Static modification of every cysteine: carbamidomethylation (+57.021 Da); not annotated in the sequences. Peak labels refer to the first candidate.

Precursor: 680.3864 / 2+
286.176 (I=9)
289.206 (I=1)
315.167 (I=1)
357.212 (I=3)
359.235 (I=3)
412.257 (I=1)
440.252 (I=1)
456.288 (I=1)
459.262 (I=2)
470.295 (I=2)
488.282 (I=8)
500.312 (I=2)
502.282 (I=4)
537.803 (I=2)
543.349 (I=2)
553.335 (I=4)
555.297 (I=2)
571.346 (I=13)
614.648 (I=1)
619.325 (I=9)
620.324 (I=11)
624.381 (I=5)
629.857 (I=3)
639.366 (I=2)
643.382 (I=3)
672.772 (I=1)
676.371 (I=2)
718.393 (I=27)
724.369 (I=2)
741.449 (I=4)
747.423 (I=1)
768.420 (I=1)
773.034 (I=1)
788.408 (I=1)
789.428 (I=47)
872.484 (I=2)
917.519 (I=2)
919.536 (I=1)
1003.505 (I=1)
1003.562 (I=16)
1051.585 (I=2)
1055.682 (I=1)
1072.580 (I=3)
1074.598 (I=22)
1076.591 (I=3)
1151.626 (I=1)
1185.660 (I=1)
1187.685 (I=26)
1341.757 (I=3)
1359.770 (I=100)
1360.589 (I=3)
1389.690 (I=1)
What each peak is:
  359.235 y3
  488.282 y4
  619.325 y5
  718.393 y6
  789.428 y7
  1003.562 y8
  502.282 y8++
  1074.598 y9
  537.803 y9++
  1187.685 y10
  629.857 y11++
  286.176 b3
  357.212 b4
  571.346 b5
  741.449 b7
  872.484 b8
  1072.580 b10
  1185.660 b11
  553.335 b5-H2O
  624.381 b6-H2O
  543.349 a5
  1359.770 precursor
  470.295 int(ALAK[hydroxyisobutyryl])
Hits:
  TALAK[hydroxyisobutyryl]AVMEALR, probability 90%
Modified residues: hydroxyisobutyrylation on K5; Chemical formula: C59H106N16O18S; Monoisotopic mass: 1358.7592 Da; Neutral mass: 1358.758 Da

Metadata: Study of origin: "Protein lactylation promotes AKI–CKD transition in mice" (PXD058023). Sample organism: Mus musculus. The sample: material: kidney. For digestion, trypsin was used. Acquisition instrument: timsTOF Pro. Note that fragments of known charge are reported as if singly charged.